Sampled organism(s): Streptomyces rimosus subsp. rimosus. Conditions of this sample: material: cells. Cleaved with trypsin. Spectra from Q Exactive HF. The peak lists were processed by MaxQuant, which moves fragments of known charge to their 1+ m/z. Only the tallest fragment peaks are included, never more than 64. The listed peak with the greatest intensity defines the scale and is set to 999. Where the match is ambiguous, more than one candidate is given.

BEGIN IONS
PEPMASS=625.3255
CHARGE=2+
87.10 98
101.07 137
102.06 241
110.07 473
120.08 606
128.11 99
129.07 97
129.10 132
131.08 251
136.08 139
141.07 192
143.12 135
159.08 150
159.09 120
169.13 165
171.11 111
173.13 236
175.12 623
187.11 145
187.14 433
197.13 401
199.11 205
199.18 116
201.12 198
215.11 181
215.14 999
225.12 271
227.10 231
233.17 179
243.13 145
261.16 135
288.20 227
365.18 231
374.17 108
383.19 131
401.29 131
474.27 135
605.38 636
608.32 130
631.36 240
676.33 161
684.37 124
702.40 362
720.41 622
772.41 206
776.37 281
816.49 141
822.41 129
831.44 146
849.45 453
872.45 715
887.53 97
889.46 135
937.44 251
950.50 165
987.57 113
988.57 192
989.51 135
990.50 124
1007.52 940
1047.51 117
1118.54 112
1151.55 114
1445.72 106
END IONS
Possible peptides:
  ELGTEDGFILR 99%
PTMs: none
Chemical formula: C55H88N14O19
Calculated monoisotopic mass: 1248.6350 Da
Precursor error: +1.1 ppm
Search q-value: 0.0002
Source protein: Trehalase (SRIMR7_32315, A0ABY3Z963)
Location: 517-527
Measured neutral mass: 1248.636 Da
Order not shown by the fragments: E1-L2, G7-F8
Annotated peaks: 102.06 is a1 | 120.08 is Imm-F | 131.08 is internal-GT-CO | 141.07 is internal-GT-H2O | 143.12 is internal-LG-CO | 159.08 is internal-GT | 171.11 is internal-LG | 175.12 is y1 | 215.14 is a2 | 225.12 is b2-H2O | 233.17 is internal-FI-CO | 243.13 is b2 | 261.16 is internal-FI | 288.20 is y2 | 383.19 is b4-H2O | 401.29 is y3 | 605.38 is y5 | 702.40 is y6-H2O | 720.41 is y6 | 831.44 is y7-H2O | 849.45 is y7 | 950.50 is y8 | 989.51 is y9-H2O | 990.50 is y9-NH3 | 1007.52 is y9